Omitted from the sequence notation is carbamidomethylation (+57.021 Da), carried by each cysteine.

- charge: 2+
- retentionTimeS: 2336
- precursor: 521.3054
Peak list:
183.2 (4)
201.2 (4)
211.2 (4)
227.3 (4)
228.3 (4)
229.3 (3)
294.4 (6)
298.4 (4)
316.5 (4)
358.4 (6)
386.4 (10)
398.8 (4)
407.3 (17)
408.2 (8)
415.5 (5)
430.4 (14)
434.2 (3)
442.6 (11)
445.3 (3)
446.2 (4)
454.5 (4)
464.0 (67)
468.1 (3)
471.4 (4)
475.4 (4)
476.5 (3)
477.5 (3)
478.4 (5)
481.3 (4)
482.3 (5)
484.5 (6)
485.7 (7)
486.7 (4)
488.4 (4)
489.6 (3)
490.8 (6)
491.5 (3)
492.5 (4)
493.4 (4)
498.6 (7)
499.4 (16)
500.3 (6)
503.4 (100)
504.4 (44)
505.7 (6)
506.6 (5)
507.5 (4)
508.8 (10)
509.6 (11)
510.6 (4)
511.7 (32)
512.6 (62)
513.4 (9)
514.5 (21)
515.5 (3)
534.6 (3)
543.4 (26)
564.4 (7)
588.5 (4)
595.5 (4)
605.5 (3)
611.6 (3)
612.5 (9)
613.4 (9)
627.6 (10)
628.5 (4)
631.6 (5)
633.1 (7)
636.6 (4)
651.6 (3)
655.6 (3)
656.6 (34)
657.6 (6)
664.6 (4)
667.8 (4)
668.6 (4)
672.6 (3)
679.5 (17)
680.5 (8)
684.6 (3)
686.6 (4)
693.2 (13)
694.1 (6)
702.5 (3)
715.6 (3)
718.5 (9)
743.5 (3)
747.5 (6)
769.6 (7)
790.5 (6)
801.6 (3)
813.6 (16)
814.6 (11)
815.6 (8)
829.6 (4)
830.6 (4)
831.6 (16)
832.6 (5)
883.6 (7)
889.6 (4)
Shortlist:
1) ASNLLLNYK(+6.02) [very high]
Formula: C41[13C]6H78N12O14 | Monoisotopic mass: 1040.5962 Da | Protein match: Serine/threonine-protein kinase VRK1 (VRK1, Q99986) | Protein positions: 180-188 | Species: Homo sapiens | Measured neutral mass: 1040.596 Da | Order not shown by the fragments: A1-S2, N7-Y8
Interpreted peaks: y3 at 430.4; y4 at 543.4; y5 at 656.6; y6 at 769.6; y7 at 883.6; y7^2 at 442.6; b4 at 386.4; b5 at 499.4; b6 at 612.5; b8 at 889.6; b6-NH3 at 595.5; parent-H2O^2 at 512.6; b5 M+1 at 500.3; y5 M+1 at 657.6

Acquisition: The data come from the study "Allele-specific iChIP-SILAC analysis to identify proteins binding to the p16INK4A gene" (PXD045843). Taxon: Homo sapiens. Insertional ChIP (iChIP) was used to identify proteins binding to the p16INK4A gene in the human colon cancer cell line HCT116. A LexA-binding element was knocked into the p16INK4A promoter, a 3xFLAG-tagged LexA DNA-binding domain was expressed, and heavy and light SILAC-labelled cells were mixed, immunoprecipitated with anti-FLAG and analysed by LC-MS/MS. Recorded for this sample: strain: HCT116; material: cells; treatment: anti-FLAG immunoprecipitation (iChIP of p16INK4A locus). Proteins were cut into peptides with trypsin. Run on LTQ Orbitrap Velos, fragmented with CID. The fragment scans are low resolution (about ±0.5 m/z).